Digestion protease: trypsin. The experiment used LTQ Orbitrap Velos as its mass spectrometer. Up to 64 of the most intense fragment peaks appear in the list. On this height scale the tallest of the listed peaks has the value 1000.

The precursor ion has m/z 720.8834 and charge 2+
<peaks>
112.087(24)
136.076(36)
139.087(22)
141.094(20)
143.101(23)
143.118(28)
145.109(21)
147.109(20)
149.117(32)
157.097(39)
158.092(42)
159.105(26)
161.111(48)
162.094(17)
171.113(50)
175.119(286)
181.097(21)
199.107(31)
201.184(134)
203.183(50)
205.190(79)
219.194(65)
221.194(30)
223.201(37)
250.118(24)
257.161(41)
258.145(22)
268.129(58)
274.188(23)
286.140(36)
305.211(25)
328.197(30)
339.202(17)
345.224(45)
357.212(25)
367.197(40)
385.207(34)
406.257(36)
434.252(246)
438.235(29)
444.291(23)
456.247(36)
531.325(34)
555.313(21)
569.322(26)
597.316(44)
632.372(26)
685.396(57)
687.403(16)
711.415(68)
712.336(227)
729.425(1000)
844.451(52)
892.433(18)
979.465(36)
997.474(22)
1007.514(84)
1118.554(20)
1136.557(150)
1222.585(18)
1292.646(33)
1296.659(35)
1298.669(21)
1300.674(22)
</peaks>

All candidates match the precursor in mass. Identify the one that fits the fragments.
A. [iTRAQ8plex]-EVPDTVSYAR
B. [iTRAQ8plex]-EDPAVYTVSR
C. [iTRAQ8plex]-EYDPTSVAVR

Answer: C

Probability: 99%
Peak labels: 112.09 [Imm-R-NH3] | 136.08 [Imm-Y] | 143.12 [VA-CO internal] | 158.09 [y1-NH3] | 171.11 [VA internal] | 175.12 [y1] | 181.10 [PT-H2O internal] | 199.11 [PT internal] | 257.16 [y2-NH3] | 258.15 [SVA internal] | 268.13 [PTS-H2O internal] | 274.19 [y2] | 286.14 [PTS internal] | 305.21 [intact tag] | 328.20 [y3-NH3] | 345.22 [y3] | 357.21 [SVAV internal] | 385.21 [PTSV internal] | 406.26 [a1] | 434.25 [b1] | 444.29 [y4] | 456.25 [PTSVA internal] | 531.33 [y5] | 555.31 [PTSVAV internal] | 569.32 [a2] | 597.32 [b2] | 632.37 [y6] | 711.42 [y7-H2O] | 712.34 [b3] | 729.43 [y7] | 844.45 [y8] | 892.43 [b5-H2O] | 979.47 [b6-H2O] | 997.47 [b6] | 1007.51 [y9]